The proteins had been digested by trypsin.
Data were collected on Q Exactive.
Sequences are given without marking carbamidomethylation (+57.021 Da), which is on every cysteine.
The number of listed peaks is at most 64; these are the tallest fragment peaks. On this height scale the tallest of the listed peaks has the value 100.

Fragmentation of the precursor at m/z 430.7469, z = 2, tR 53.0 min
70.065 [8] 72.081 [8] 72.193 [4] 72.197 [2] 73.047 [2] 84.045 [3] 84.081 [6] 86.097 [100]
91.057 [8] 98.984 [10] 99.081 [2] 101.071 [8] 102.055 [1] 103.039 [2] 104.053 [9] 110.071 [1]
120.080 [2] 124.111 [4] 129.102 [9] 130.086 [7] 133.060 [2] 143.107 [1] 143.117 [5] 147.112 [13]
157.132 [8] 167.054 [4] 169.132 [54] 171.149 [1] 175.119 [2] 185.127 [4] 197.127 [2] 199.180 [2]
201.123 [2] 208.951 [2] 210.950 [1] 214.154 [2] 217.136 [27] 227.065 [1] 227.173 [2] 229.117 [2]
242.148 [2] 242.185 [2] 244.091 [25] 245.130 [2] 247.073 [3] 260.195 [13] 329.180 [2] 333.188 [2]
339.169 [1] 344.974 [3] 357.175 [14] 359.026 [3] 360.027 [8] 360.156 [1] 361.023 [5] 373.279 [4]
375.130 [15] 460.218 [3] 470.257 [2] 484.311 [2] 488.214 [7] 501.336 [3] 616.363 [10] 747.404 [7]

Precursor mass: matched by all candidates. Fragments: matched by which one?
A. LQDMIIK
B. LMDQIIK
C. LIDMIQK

Candidate B: LMDQIIK. Matching b and y ions: 7 for A, 9 for B and 3 for C.

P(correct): 0.99
Matched peaks: immonium Q-NH3 (84.05), immonium K-NH3 (84.08), immonium L/I (86.10), immonium Q (101.07), immonium M (104.05), y1-H2O (129.10), y1-NH3 (130.09), y1 (147.11), II-CO internal (199.18), QI-CO internal (214.15), a2 (217.14), II internal (227.17), QI internal (242.15), y2-H2O (242.19), DQ internal (244.09), b2 (245.13), MD internal (247.07), y2 (260.20), DQI internal (357.18), b3 (360.16), y3 (373.28), MDQ internal (375.13), a4 (460.22), DQII internal (470.26), y4-NH3 (484.31), b4 (488.21), y4 (501.34), y5 (616.36), y6 (747.40)